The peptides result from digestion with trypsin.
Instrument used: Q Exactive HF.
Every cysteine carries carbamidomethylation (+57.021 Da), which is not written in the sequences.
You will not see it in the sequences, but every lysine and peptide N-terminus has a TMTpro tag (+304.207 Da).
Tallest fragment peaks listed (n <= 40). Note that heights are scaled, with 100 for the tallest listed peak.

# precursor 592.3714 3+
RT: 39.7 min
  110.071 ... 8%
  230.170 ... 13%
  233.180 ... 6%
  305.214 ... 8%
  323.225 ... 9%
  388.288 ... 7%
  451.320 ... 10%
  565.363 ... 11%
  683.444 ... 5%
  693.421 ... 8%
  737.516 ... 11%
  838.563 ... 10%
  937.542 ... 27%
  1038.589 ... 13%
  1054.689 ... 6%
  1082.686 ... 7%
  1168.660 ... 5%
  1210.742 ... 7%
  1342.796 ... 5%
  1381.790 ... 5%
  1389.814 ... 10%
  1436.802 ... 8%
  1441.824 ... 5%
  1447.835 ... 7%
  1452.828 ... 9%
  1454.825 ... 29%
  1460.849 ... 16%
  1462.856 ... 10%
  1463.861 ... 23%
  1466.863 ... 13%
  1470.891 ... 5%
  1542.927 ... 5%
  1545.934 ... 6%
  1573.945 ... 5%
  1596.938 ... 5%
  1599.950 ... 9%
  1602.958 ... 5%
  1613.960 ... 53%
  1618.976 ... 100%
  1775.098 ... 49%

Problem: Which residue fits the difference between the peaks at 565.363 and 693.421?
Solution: Observed difference: 128.058. Matching residue: glutamine (Q). Residue mass: 128.059.

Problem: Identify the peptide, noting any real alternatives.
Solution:
- KTPFQNK - 0.99

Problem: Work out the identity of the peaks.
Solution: cleaved tag 305.214, y1 451.320, y2 565.363, y3 693.421, b1 737.516, b2 838.563, y5 937.542, y6 1038.589, a4 1054.689, b4 1082.686, b5 1210.742, p 1775.098

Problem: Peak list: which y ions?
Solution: y1, y2, y3, y5 and y6.

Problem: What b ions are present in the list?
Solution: b1, b2, b4 and b5.

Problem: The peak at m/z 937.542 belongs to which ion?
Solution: What appears at m/z 937.542 is y5, namely the last 5 residues (PFQNK), charge 1+.

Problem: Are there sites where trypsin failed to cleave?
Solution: 1, C-terminal to K1.